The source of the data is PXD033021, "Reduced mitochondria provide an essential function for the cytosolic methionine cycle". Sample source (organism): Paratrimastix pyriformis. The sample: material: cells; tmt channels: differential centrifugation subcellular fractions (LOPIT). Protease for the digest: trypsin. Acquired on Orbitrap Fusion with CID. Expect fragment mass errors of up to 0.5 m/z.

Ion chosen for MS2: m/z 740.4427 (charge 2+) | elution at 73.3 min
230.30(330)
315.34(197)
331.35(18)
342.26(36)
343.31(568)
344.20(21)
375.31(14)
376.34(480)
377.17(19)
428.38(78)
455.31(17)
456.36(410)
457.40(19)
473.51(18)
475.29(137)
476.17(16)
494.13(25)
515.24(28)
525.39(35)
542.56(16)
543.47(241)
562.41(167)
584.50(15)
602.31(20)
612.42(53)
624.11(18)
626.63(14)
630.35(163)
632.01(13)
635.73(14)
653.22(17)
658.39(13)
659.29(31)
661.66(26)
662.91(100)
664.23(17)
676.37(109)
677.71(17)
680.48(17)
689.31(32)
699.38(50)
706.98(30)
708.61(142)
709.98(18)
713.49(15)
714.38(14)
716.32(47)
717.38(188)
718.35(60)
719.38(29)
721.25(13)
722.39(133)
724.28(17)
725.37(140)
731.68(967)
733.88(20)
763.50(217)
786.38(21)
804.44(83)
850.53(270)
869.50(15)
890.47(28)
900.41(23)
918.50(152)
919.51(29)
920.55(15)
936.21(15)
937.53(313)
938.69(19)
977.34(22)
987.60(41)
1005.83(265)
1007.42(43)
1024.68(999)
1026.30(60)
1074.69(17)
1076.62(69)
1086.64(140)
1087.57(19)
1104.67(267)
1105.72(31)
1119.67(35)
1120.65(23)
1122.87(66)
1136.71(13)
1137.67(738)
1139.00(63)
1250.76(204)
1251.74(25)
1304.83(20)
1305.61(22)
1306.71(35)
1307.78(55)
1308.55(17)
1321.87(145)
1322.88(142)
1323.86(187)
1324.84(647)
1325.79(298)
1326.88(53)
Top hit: (+229.16)-LISSSSNSVK(+229.16)
How sure: 0.99
Lower-ranked matches: none
Mods: a TMT 6/10/11-plex tag on the N-terminus and a TMT 6/10/11-plex tag on K10
Calculated mass: 1478.8710 Da
Precursor mass error: -0.1 ppm
Matched intensity: 64%
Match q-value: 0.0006
Species: Paratrimastix pyriformis
Neutral mass: 1478.871 Da
Order not fixed by the main ion series: none
Interpreted peaks: y1 (376.34), y2 (475.29), y3 (562.41), y4 (676.37), y5 (763.50), y6 (850.53), y7 (937.53), y8 (1024.68), y9 (1137.67), b1 (343.31), b2 (456.36), b3 (543.47), b4 (630.35), b5 (717.38), b6 (804.44), b7 (918.50), b9 (1104.67), y9-H2O (1119.67), b3-H2O (525.39), b4-H2O (612.42), b5-H2O (699.38), b8-H2O (987.60), b9-H2O (1086.64), a1 (315.34), a2 (428.38), a9 (1076.62), prec-H2O++ (731.68), y1 13C (377.17), y2 13C (476.17), b5 13C (718.35), y7 13C (938.69), b9 13C (1105.72)